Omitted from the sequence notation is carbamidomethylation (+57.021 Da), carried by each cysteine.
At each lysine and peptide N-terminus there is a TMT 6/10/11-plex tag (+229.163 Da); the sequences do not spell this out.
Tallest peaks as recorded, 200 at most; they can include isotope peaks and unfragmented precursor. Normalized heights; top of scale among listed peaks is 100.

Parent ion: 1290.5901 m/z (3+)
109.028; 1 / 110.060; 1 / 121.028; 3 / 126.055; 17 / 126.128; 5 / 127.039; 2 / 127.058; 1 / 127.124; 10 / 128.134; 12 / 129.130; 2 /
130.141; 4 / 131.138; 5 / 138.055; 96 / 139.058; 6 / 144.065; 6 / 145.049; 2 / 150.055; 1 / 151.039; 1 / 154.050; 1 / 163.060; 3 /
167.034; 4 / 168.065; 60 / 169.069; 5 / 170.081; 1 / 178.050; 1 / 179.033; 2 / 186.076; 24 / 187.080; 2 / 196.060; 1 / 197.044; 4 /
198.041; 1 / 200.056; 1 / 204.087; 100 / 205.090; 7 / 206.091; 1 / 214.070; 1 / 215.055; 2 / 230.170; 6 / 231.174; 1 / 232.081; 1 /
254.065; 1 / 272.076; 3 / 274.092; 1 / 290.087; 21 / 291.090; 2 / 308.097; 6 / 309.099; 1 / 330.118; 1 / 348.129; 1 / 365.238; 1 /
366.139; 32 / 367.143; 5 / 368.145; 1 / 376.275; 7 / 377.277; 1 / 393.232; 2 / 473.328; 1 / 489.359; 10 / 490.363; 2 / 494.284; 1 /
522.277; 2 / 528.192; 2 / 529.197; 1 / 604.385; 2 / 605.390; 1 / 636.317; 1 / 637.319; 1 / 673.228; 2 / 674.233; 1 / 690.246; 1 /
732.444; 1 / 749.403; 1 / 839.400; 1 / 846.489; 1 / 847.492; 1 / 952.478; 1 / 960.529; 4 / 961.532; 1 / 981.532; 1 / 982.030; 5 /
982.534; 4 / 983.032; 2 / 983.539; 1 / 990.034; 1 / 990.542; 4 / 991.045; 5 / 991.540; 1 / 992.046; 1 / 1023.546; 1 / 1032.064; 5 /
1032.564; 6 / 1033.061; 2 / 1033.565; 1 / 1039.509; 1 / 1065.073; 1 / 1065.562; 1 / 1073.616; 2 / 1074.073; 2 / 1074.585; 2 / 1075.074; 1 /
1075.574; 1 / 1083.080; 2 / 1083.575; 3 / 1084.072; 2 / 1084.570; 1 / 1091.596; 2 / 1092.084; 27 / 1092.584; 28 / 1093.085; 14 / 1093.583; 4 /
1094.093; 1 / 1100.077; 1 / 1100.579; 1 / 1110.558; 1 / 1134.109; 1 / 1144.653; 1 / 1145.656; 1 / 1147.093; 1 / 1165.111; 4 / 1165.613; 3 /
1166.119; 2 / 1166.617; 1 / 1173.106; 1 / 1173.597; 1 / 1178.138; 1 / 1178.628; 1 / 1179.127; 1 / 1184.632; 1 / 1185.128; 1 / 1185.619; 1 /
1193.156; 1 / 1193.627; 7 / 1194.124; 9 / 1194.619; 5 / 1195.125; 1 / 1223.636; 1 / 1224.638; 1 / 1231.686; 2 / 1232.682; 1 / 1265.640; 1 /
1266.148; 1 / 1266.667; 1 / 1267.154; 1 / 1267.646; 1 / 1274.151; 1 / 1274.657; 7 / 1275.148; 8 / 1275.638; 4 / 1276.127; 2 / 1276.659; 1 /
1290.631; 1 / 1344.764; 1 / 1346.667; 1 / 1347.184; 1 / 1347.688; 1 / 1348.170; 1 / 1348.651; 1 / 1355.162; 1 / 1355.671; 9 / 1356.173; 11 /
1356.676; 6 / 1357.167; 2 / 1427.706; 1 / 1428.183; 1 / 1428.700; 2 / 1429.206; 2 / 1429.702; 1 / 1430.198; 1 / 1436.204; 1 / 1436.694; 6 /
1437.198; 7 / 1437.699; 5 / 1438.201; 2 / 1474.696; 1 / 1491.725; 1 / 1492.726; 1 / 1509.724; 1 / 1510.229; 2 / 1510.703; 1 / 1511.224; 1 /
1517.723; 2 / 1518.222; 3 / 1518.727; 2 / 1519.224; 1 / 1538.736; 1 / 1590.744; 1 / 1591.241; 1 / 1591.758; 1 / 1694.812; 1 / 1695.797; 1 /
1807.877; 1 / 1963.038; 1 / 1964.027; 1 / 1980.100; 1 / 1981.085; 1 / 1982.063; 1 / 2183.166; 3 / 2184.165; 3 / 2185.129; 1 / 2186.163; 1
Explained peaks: y1 at 376.275, y2 at 489.359, y3 at 604.385, y5 at 846.489, y6 at 960.529, y7 at 1073.616, y8 at 1144.653, y9 at 1231.686, b1 at 393.232, b2 at 522.277, HexNAc fragment oxonium at 138.055, HexNAc fragment oxonium at 144.065, HexNAc-2H2O oxonium at 168.065, HexNAc-H2O oxonium at 186.076, HexNAc oxonium at 204.087, NeuGc-H2O oxonium at 290.087, NeuGc oxonium at 308.097, HexHexNAc oxonium at 366.139, Hex2HexNAc oxonium at 528.192, Y0²⁺ at 990.542, Y1²⁺ at 1092.084, Y2²⁺ at 1193.627, Y3²⁺ at 1274.657, Y4²⁺ at 1355.671, Y5²⁺ at 1436.694, Y0 at 1980.100, Y1 at 2183.166, whole tag at 230.170, reporter ion at 126.128, reporter ion at 127.124, reporter ion at 128.134, reporter ion at 129.130, reporter ion at 130.141, reporter ion at 131.138, HexNAc fragment oxonium isotope at 139.058, HexNAc-2H2O oxonium isotope at 169.069, HexNAc-H2O oxonium isotope at 187.080, HexNAc oxonium isotope at 205.090, HexNAc oxonium 2nd isotope at 206.091, whole tag isotope at 231.174, NeuGc-H2O oxonium isotope at 291.090, NeuGc oxonium isotope at 309.099, HexHexNAc oxonium isotope at 367.143, HexHexNAc oxonium 2nd isotope at 368.145, y1 isotope at 377.277, y2 isotope at 490.363, Hex2HexNAc oxonium isotope at 529.197, y3 isotope at 605.390, y5 isotope at 847.492, y6 isotope at 961.532, Y0²⁺ isotope at 991.045, Y0²⁺ 2nd isotope at 991.540, Y0²⁺ 3rd isotope at 992.046, Y1²⁺ isotope at 1092.584, Y1²⁺ 2nd isotope at 1093.085, Y1²⁺ 3rd isotope at 1093.583, y8 isotope at 1145.656, Y2²⁺ isotope at 1194.124, Y2²⁺ 2nd isotope at 1194.619, Y2²⁺ 3rd isotope at 1195.125, y9 isotope at 1232.682, Y3²⁺ isotope at 1275.148, Y3²⁺ 2nd isotope at 1275.638, Y4²⁺ isotope at 1356.173, Y4²⁺ 2nd isotope at 1356.676, Y4²⁺ 3rd isotope at 1357.167, Y5²⁺ isotope at 1437.198, Y5²⁺ 2nd isotope at 1437.699, Y5²⁺ 3rd isotope at 1438.201, Y1 isotope at 2184.165
First choice: YENLSAINNQDIK plus an N-glycan near 1889 Da; its composition is open, taking the precursor as the M+1 isotope peak [fairly confident]
Observed mass: 3868.748 Da

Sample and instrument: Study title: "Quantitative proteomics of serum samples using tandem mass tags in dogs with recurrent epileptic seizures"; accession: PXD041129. The sample was prepared from Canis lupus. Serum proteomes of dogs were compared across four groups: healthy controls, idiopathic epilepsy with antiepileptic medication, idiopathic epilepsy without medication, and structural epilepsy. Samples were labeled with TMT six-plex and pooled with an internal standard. Recorded for this sample: material: serum. Proteins were digested with trypsin. The instrument was Q Exactive.